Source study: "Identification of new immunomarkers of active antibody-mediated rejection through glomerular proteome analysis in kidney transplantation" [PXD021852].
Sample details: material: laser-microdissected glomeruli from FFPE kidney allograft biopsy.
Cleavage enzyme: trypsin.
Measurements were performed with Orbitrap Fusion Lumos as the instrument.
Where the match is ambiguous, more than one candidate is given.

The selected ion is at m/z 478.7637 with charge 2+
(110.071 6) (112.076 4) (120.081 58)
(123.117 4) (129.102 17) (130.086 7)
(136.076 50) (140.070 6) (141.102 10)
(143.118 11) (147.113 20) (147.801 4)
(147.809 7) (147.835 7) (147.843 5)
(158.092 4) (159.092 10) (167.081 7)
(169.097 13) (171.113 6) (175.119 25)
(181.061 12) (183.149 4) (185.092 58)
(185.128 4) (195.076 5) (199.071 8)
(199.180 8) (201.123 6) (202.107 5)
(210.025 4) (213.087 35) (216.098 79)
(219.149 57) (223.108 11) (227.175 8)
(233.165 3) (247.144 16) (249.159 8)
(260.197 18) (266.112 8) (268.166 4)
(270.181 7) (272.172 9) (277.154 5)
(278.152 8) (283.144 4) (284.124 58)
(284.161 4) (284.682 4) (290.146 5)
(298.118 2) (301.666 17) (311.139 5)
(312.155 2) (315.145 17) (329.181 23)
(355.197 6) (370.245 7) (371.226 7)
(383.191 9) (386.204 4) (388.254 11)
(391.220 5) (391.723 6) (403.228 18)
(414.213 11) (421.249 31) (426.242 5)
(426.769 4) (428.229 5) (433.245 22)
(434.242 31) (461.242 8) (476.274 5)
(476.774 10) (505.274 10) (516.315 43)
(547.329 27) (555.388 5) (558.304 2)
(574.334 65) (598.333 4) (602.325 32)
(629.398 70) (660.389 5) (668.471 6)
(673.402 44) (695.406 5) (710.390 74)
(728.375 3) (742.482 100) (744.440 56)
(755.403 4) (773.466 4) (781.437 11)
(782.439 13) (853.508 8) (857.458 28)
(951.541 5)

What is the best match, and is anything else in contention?
- DPAVWQLK	secure

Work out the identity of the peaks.
y1 147.113
y2 260.197
y3 388.254
y4 574.334
y5 673.402
y6 744.440
y7(2+) 421.249
b2 213.087
b3 284.124
b4 383.191
y1-18 129.102
y1-17 130.086
y3-18 370.245
y3-17 371.226
b2-18 195.076
b3-18 266.112
a2 185.092
a4 355.197
internal PAV 268.166
internal VWQ 414.213
internal WQL 428.229
W immonium 159.092

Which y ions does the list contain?
y1, y2, y3, y4, y5, y6 and y7.

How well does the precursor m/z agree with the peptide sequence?
The error is +0.1 ppm, given a calculated m/z of 478.7636.

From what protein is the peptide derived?
Talin-1 (TLN1, Q9Y490), residues 2108 to 2115.

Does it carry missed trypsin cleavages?
It has none.